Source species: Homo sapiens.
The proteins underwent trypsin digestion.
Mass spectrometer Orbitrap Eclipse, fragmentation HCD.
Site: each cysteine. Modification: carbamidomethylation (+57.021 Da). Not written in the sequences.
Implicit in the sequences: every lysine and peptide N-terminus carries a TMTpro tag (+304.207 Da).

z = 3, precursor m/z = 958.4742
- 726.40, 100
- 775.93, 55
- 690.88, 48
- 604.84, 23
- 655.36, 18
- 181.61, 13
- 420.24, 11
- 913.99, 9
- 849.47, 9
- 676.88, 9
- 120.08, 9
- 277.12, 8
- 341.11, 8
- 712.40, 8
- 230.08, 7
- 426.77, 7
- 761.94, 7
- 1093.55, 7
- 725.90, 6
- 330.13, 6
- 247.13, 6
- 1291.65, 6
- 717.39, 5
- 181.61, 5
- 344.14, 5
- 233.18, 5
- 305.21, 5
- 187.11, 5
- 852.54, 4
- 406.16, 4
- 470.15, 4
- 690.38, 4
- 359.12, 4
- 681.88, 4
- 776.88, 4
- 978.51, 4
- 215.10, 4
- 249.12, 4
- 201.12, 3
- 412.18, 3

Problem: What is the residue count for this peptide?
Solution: The peptide is 22 residues long.

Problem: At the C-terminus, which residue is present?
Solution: Aspartate, symbol D.

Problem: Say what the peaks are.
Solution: [(120.08, "immonium F"), (187.11, "int(DV-CO)"), (215.10, "int(DV)"), (230.08, "int(GGD)"), (247.13, "y2"), (249.12, "int(FE-CO)"), (277.12, "int(FE)"), (305.21, "intact tag"), (330.13, "int(DVD)"), (344.14, "int(DDL)"), (359.12, "int(EGGD)"), (406.16, "int(FEE)"), (420.24, "b1"), (426.77, "b2++"), (604.84, "b6++"), (655.36, "b7++"), (681.88, "b8-H2O++"), (690.88, "b8++"), (717.39, "b9-H2O++"), (726.40, "b9++"), (775.93, "b10++"), (849.47, "b11++"), (852.54, "b2"), (913.99, "b12++"), (978.51, "b13++")]

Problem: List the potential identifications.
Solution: DKPSGDTAAVFEEGGDVDDLLD
Reliability: 99%

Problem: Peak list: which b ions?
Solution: b1, b2, b6, b7, b8, b9, b10, b11, b12 and b13.